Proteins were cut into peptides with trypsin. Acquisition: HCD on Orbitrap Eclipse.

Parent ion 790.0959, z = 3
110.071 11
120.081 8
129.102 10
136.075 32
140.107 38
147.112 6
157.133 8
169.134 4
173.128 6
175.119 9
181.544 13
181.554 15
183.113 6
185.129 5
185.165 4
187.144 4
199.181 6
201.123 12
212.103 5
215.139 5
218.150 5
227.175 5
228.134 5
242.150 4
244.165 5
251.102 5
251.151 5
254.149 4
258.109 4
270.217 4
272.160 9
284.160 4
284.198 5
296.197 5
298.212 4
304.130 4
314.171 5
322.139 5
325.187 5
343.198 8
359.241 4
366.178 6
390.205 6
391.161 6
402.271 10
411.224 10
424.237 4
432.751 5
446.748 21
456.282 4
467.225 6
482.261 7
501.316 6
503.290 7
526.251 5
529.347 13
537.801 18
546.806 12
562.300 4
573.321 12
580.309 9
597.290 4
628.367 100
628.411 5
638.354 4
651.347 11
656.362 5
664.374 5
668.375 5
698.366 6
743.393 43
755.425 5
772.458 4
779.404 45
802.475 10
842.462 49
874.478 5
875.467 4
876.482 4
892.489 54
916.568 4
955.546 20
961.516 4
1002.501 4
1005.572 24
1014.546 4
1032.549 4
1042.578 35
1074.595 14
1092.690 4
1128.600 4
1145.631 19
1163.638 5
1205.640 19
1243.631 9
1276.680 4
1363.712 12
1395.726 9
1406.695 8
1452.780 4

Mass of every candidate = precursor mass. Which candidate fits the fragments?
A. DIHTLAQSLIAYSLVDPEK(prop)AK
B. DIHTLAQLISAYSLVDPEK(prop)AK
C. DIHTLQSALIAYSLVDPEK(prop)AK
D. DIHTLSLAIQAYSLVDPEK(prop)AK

(B)
For the b and y ions, the match counts are 18 for A, 23 for B, 15 for C and 15 for D.

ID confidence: 0.90
Assignments:
mz,ion
110.07,imm. H
129.10,y1-H2O
136.08,imm. Y
147.11,y1
157.13,internal-LA-CO
185.13,internal-LA
187.14,internal-TL-CO
199.18,internal-LI-CO
201.12,a2
215.14,internal-TL
218.15,y2
227.18,internal-LI
242.15,internal-QL
251.10,internal-YS
251.15,internal-IH
254.15,internal-ISA-H2O
272.16,internal-ISA
304.13,internal-SAY-H2O
314.17,internal-EK(prop)
322.14,internal-SAY
366.18,b3
390.21,b7++
402.27,y3
411.22,internal-PEK(prop)
446.75,b8++
467.23,b4
482.26,internal-PEK(prop)A
503.29,b9++
526.25,internal-DPEK(prop)
537.80,b10-H2O++
546.81,b10++
562.30,b5-H2O
573.32,b11-H2O++
580.31,b5
628.37,y5
651.35,b6
668.38,y18+++
698.37,b13-H2O++
743.39,y6
779.40,b7
842.46,y7
874.48,b8-H2O
875.47,b8-NH3
892.49,b8
955.55,y8
1005.57,b9
1042.58,y9
1074.60,b10-H2O
1145.63,b11-H2O
1163.64,b11
1205.64,y10
1276.68,y11
1363.71,y12
1395.73,b13-H2O